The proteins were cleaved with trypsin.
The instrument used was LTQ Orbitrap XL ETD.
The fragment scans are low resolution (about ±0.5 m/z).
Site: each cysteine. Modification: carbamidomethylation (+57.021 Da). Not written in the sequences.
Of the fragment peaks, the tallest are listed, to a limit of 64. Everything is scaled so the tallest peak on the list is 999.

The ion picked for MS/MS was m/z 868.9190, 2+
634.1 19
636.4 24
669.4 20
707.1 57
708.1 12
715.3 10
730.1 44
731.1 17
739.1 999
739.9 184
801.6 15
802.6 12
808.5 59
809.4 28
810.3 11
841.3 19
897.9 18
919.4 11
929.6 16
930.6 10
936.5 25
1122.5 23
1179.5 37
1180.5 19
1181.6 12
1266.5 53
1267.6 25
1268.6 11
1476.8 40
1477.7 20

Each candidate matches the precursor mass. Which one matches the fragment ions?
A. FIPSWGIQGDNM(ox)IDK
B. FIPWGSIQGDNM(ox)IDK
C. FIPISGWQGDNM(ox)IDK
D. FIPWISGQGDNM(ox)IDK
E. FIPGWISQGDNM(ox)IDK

The answer is C.

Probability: 0.99
Peak annotations: y5 at 636.4, y7 at 808.5, y8 at 936.5, y9 at 1122.5, y10 at 1179.5, y11 at 1266.5, y13 at 1476.8, y13 2+ at 739.1, y13-H2O 2+ at 730.1, y7 iso1 at 809.4, y10 iso1 at 1180.5, y11 iso1 at 1267.6, y13 iso1 at 1477.7